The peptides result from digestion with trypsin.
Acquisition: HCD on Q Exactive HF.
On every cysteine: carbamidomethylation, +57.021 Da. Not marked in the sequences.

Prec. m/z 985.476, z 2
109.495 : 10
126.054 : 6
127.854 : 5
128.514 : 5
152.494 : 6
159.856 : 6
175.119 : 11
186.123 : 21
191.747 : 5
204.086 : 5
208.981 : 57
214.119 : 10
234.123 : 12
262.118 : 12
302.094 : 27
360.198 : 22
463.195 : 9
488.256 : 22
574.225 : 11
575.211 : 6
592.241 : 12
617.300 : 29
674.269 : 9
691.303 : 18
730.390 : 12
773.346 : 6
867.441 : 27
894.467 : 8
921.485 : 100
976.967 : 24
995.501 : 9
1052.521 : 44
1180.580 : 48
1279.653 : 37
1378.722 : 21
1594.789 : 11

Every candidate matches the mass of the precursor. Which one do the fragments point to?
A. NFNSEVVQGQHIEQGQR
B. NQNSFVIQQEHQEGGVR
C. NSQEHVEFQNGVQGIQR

The answer is A.

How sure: 99%
Fragment ions: y1 (175.119), a2 (234.123), b2 (262.118), y3 (360.198), b4 (463.195), y4 (488.256), b5-H2O (574.225), b5-NH3 (575.211), b5 (592.241), y5 (617.300), b6-NH3 (674.269), b6 (691.303), y6 (730.390), b7-NH3 (773.346), y7 (867.441), p-NH3++ (976.967), y8 (995.501), y9 (1052.521), y10 (1180.580), y11 (1279.653), y12 (1378.722), y14 (1594.789)